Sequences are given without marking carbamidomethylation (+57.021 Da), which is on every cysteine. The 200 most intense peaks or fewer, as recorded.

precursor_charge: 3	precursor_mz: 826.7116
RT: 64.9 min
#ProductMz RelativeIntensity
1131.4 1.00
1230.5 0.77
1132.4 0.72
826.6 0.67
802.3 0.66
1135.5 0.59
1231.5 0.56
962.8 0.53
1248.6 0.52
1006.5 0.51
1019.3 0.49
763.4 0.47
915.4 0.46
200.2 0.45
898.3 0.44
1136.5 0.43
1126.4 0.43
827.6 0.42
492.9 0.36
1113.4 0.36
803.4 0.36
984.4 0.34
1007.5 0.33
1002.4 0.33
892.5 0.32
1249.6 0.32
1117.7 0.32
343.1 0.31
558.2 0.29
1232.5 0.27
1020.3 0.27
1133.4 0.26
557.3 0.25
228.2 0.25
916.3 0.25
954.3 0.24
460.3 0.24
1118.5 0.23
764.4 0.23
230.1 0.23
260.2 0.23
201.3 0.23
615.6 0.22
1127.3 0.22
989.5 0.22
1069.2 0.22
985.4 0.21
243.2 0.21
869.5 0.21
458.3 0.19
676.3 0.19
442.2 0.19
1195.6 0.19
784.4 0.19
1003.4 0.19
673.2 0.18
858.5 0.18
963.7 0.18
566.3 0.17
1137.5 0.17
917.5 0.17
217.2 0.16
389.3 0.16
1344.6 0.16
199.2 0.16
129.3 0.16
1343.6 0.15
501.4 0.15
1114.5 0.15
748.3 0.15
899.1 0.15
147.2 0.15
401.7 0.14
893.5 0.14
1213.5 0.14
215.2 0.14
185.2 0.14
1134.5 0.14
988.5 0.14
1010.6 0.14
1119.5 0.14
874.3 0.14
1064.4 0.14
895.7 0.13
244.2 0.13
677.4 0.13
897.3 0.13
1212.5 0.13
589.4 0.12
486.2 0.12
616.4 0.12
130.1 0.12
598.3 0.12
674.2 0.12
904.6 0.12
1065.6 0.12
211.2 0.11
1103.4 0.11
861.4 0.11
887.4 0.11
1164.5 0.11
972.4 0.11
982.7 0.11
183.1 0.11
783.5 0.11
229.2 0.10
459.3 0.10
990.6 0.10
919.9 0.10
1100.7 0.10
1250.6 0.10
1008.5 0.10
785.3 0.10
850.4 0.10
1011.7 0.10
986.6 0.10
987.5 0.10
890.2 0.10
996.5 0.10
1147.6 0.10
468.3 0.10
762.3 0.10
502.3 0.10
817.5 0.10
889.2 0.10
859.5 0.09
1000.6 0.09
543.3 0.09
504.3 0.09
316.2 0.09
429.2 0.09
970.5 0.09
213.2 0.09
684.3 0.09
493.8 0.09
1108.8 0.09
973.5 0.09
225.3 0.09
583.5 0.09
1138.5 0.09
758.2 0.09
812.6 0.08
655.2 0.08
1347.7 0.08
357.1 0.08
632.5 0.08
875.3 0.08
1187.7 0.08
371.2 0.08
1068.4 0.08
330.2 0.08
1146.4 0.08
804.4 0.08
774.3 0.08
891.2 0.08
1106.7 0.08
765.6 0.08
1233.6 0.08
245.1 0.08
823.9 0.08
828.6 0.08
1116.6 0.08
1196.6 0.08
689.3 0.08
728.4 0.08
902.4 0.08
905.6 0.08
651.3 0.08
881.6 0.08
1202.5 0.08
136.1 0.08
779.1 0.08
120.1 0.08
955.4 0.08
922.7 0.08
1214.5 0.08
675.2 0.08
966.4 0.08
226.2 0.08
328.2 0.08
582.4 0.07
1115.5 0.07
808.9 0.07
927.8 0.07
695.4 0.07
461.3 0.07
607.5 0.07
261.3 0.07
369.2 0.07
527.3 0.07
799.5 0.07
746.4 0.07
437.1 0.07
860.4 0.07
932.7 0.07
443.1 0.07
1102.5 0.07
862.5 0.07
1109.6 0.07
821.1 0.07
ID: HSGFEDELSEVLENQ(+0.98)SSQ(+0.98)AELK
Estimated confidence: 95%
Alternatives: HSGFEDELSEVLEN(+0.98)QSSQ(+0.98)AELK - 5%
Modifications: deamidation on Q15 and deamidation on Q18; Precursor mass error: +1.9 ppm; Cleavages seen: 18 of 21; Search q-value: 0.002; Protein match: Chromogranin-A (CHGA, P10645); Residues: 97-118; Organism: Homo sapiens; Residues the ladder does not order: H1-F4
Identified fragments for the leading candidate: y1 147.2 | y2 260.2 | y3 389.3 | y4 460.3 | y5 589.4 | y6 676.3 | y7 763.4 | y8 892.5 | y9 1006.5 | y10 1135.5 | y11 1248.6 | y12 1347.7 | b4 429.2 | b4++ 215.2 | b5 558.2 | b6 673.2 | b7 802.3 | b7++ 401.7 | b8 915.4 | b9 1002.4 | b10 1131.4 | b10++ 566.3 | b11 1230.5 | b12 1343.6 | b15++ 858.5 | y2-NH3 243.2 | y4-H2O 442.2 | y7-NH3 746.4 | y9-H2O 988.5 | b6-H2O 655.2 | b9-H2O 984.4 | b10-H2O 1113.4 | F immonium 120.1 | y4-H2O M+1 443.1 | y4 M+1 461.3 | y7 M+1 764.4 | b7 M+1 803.4 | y8 M+1 893.5 | b8 M+1 916.3 | b9-H2O M+1 985.4 | b9 M+1 1003.4 | y9 M+1 1007.5 | b10-H2O M+1 1114.5 | b10 M+1 1132.4 | y10 M+1 1136.5 | b11 M+1 1231.5 | y11 M+1 1249.6 | b12 M+1 1344.6

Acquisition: The sample originates from Homo sapiens. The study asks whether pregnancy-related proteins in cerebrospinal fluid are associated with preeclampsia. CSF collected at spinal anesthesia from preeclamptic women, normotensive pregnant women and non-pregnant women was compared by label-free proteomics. The sample: material: cerebrospinal fluid. Digest: trypsin. The spectra come from Orbitrap Fusion Lumos, and fragmentation was by HCD. Fragment m/z values are accurate only to about 0.5.